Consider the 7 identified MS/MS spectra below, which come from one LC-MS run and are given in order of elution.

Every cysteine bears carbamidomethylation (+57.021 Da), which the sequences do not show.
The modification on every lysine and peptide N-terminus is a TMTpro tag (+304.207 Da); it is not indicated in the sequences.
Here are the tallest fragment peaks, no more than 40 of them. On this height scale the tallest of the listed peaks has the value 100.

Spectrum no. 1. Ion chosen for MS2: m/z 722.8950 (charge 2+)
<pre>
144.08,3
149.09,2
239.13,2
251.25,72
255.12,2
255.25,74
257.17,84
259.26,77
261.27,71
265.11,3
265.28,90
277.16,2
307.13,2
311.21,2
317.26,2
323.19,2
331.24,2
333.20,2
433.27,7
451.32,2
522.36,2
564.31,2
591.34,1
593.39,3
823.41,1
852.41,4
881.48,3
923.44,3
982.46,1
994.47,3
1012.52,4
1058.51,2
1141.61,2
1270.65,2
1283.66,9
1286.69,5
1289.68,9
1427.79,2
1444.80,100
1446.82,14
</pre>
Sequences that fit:
1) QMCQAAK, 0.90
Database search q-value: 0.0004
Neutral mass: 1443.775 Da
Annotation: b1 at 433.27; y1 at 451.32; y2 at 522.36; b2 at 564.31; y3 at 593.39; b4 at 852.41; y5 at 881.48; b5 at 923.44; b6 at 994.47; y6 at 1012.52

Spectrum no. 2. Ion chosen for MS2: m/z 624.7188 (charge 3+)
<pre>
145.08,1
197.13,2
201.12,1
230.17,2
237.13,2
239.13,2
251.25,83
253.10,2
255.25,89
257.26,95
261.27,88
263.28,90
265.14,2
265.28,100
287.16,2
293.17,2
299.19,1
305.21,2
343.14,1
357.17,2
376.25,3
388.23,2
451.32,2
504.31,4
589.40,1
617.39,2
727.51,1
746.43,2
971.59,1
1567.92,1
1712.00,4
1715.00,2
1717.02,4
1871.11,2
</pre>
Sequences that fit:
1) AQLENEKK, 0.90
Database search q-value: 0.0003
Neutral mass: 1871.135 Da
Annotation: cleaved tag at 305.21; b1 at 376.25; y1 at 451.32; b2 at 504.31; a3 at 589.40; b3 at 617.39; b4 at 746.43

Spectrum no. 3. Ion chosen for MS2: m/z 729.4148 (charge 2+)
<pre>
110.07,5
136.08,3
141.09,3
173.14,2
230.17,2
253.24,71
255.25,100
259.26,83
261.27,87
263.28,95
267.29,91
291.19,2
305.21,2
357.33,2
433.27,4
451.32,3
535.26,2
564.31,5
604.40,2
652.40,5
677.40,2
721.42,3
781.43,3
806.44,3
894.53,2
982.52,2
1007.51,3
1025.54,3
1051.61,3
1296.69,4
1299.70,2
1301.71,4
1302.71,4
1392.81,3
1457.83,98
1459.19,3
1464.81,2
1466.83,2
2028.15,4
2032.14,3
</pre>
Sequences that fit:
1) QMLESNK, 0.90
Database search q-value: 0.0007
Source protein: AP-3 complex subunit beta (Ap3b1, G3H316)
Neutral mass: 1456.815 Da
Annotation: cleaved tag at 305.21; b1 at 433.27; y1 at 451.32; b2 at 564.31; y3 at 652.40; b3 at 677.40; y4 at 781.43; b4 at 806.44; y5 at 894.53; b6 at 1007.51; y6 at 1025.54; precursor at 1457.83

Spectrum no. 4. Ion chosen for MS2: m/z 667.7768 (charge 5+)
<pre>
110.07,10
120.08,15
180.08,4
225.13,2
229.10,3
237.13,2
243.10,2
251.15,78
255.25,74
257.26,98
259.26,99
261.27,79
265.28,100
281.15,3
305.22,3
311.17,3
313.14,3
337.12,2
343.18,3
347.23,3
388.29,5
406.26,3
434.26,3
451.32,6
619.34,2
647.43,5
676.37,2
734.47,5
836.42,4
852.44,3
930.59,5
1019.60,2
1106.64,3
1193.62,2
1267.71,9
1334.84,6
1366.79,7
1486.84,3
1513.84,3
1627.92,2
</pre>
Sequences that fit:
1) EQGTDKVFLGNSDNNSHKK, 0.90
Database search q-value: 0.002
Neutral mass: 3333.848 Da
Annotation: Imm-H at 110.07; Imm-F at 120.08; a1 at 406.26; b1 at 434.26; y1 at 451.32; b3 at 619.34; b6 at 1267.71; b7 at 1366.79; b8 at 1513.84

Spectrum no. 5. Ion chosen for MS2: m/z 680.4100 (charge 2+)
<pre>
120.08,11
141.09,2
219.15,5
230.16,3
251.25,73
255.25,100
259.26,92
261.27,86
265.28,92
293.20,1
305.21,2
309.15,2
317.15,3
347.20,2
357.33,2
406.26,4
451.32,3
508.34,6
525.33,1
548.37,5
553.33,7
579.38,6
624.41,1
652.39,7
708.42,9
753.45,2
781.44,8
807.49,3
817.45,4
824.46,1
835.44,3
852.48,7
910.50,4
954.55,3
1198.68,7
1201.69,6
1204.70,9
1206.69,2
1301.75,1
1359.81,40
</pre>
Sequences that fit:
1) TFVEAGK, 0.90
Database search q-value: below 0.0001
Source protein: BRCA2 and CDKN1A-interacting protein (Bccip, G3IGN7)
Neutral mass: 1358.805 Da
Annotation: Imm-F at 120.08; cleaved tag at 305.21; b1 at 406.26; y1 at 451.32; y2 at 508.34; a2 at 525.33; b2 at 553.33; y3 at 579.38; b3 at 652.39; y4 at 708.42; a4 at 753.45; b4 at 781.44; y5 at 807.49; b5 at 852.48; y6 at 954.55; precursor at 1359.81

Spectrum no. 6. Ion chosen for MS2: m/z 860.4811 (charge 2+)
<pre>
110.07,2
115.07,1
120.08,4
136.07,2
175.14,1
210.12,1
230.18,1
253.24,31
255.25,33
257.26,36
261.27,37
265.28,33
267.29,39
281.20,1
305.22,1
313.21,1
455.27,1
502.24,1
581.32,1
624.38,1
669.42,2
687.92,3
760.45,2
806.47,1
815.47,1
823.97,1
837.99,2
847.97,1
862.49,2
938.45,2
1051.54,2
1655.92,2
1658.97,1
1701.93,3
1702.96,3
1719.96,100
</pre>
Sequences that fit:
1) FENNELFAK, 0.90
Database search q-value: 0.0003
Source protein: Protein diaphanous homolog 1 (Diaph1, A0A9J7J7U5)
Neutral mass: 1718.948 Da
Annotation: Imm-F at 120.08; b2 at 581.32; y3 at 669.42; b5 at 938.45; b6 at 1051.54; precursor at 1719.96

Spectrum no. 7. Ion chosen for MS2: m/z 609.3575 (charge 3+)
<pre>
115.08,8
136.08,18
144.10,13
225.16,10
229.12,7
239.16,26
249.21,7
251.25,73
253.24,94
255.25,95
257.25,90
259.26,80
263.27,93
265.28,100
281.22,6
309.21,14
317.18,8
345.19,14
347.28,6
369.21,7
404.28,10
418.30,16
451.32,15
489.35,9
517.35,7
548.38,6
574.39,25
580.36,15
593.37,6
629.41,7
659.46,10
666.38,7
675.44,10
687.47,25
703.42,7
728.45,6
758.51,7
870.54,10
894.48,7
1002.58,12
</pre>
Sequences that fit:
1) VIGLAEDMLEK, 0.90
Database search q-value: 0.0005
Source protein: Methylthioribose-1-phosphate isomerase (Mri1, G3HCZ4)
Neutral mass: 1825.051 Da
Annotation: b1 at 404.28; y1 at 451.32; b3 at 574.39; y2 at 580.36; y3-H2O at 675.44; b4 at 687.47; b5 at 758.51; b7 at 1002.58

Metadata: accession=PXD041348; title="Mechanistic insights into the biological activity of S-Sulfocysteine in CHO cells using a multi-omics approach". Organism: Cricetulus griseus. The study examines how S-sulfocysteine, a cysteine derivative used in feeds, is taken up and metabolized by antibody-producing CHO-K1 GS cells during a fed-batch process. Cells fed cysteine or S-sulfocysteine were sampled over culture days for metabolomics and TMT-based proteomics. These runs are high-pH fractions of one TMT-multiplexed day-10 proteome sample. Conditions of this sample: run type: fraction series; strain: CHO-K1 GS; material: cells; extract: tryptic peptides, high pH reversed-phase fraction; fraction: fraction 3. Proteolytic enzyme: trypsin. Instrument used: timsTOF Pro.